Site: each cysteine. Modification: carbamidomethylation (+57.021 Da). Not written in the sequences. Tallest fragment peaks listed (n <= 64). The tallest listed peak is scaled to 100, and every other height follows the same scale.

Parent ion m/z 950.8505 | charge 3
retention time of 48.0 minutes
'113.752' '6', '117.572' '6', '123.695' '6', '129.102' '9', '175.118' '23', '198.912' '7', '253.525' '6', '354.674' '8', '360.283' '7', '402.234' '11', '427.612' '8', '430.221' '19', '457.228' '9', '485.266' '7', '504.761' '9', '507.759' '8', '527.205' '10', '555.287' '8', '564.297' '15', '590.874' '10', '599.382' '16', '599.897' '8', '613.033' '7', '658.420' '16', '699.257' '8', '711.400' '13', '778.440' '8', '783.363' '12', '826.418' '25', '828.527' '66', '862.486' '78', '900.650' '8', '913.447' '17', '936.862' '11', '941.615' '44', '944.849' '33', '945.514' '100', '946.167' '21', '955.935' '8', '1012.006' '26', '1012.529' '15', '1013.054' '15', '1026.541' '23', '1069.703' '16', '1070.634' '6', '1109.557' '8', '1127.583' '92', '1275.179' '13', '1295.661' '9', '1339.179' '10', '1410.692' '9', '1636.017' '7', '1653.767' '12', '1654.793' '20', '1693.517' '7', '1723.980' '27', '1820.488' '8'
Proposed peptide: RCIPALDSLTPANEDQKIGIEIIKR
Probability correct: 0.99
Mods: only the fixed ones | Theoretical neutral mass: 2849.5433 Da | Bond coverage: 13 of 24 | Protein match: 60 kDa heat shock protein, mitochondrial (HSPD1, P10809) | Location: 446-470 | Species: Homo sapiens | Neutral mass: 2849.530 Da | Residues the ladder does not order: R1-I3, P4-L6, P11-A12, N13-D15, G19-I20, E21-K24
Annotation: 175.118: y1; 658.420: y5; 828.527: y7; 941.615: y8; 1069.703: y9; 599.382: y10++; 778.440: y13++; 1723.980: y15; 862.486: y15++; 1013.054: y18++; 430.221: b3; 711.400: b6; 826.418: b7; 913.447: b8; 457.228: b8++; 1026.541: b9; 1127.583: b10; 564.297: b10++; 1295.661: b12; 1653.767: b15; 1012.006: b18++; 590.874: y10-NH3++; 504.761: b9-H2O++; 1109.557: b10-H2O; 555.287: b10-H2O++; 402.234: a3; 944.849: parent-H2O+++; 485.266: internal DQKI; 527.205: internal PANED

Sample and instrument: The sample is from Homo sapiens. The peptide ions were fragmented by HCD.